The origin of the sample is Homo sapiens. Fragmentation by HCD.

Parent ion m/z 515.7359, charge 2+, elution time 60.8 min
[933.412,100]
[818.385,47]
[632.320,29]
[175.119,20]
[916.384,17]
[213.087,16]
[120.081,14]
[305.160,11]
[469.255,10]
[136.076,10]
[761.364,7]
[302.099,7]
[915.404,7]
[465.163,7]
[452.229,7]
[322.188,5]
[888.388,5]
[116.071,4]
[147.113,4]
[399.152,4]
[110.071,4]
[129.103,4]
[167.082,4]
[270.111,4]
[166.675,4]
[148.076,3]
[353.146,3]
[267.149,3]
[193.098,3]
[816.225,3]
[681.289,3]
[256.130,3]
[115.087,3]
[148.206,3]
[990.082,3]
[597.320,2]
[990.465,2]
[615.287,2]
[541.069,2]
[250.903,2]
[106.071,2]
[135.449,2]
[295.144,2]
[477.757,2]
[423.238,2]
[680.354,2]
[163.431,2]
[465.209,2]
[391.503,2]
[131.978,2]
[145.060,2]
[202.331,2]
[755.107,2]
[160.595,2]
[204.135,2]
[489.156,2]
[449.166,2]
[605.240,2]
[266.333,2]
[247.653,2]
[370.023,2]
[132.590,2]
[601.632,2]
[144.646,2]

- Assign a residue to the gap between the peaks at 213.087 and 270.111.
  The gap comes to 57.024. The residue that fits is glycine (G), residue mass 57.021.

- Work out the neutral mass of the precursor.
  1029.457 Da. Working: subtract the proton mass 1.00728 from the m/z, then multiply by 2.

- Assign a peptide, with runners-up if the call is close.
  #1 PN[Deamidated]GEYFFR: 99%

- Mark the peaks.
  120.08	immonium F
136.08	immonium Y
175.12	y1
213.09	b2
267.15	int. FF-CO
270.11	b3
295.14	int. FF
302.10	int. N[Deamidated]GE
305.16	y2-NH3
322.19	y2
399.15	b4
452.23	y3-NH3
465.16	int. N[Deamidated]GEY
469.26	y3
632.32	y4
761.36	y5
818.39	y6
915.40	y7-H2O
916.38	y7-NH3
933.41	y7

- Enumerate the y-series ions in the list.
  y1, y2, y3, y4, y5, y6 and y7.

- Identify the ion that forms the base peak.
  m/z: 933.412 | Ion: y7 | Description: the last 7 residues (NGEYFFR), charge 1+

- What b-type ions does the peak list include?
  b2, b3 and b4.

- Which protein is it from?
  Titin (TTN, Q8WZ42), residues 15472 to 15479.